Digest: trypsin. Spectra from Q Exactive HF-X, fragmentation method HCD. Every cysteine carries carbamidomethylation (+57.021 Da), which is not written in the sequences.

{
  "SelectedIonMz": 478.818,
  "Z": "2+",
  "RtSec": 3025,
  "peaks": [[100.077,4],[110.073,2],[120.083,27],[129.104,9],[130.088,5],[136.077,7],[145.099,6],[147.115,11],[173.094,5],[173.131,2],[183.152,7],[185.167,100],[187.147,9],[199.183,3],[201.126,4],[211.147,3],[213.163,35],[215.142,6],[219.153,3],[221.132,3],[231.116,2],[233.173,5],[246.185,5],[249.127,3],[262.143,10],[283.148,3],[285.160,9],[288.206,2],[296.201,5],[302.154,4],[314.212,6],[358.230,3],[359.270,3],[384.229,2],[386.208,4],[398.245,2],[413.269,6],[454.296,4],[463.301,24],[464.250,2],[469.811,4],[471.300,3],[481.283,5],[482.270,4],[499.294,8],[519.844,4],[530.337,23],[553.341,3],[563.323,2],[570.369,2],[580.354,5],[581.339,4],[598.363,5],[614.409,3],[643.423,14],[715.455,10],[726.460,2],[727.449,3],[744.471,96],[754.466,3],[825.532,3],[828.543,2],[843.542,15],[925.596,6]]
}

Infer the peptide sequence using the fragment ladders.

Precursor m/z 478.818 at 2+ works out to 955.621 Da neutral mass.

y ions: C-terminus first, starting mass water plus a proton (19.018):
y1 147.115: +128.097 = K
y2 246.185: +99.070 = V
y3 359.270: +113.085 = L/I
y5 530.337: +171.067 = a gap, perhaps G + N
y6 643.423: +113.086 = L/I
y7 744.471: +101.048 = T
y8 843.542: +99.071 = V
Final y -> MH+: 113.09 = L/I

From a start of one proton (1.007), the b ions read from the N-terminal end:
b2 213.163: +212.156 = a gap, perhaps L/I + V
b3 314.212: +101.049 = T
b 598.363: +284.151 = a gap, perhaps Q + R
Interval from the last b ion to the full peptide (MH+ less H2O): 340.26 = residues not identified by this step

From these steps alone: LVTL[171.067 Da]LVK. L = Leu or Ile.

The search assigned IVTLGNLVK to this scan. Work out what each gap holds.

- GN: calculated 171.064, observed 171.067
Calculated mass 955.607 Da; observed 955.621 Da.

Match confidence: confident, 99%
Peaks accounted for: {"y1-H2O": 129.104, "y1-NH3": 130.088, "y1": 147.115, "VT-CO internal": 173.131, "a2": 185.167, "TL-CO internal": 187.147, "VT internal": 201.126, "b2": 213.163, "TL internal": 215.142, "y2": 246.185, "LGN internal": 285.160, "b3-H2O": 296.201, "b3": 314.212, "y3": 359.270, "GNLV internal": 384.229, "TLGN internal": 386.208, "LGNL internal": 398.245, "y8-H2O++": 413.269, "p-H2O++": 469.811, "y5": 530.337, "a6": 570.369, "b6-H2O": 580.354, "b6-NH3": 581.339, "b6": 598.363, "y6": 643.423, "y7-H2O": 726.460, "y7-NH3": 727.449, "y7": 744.471, "y8-H2O": 825.532, "y8": 843.542}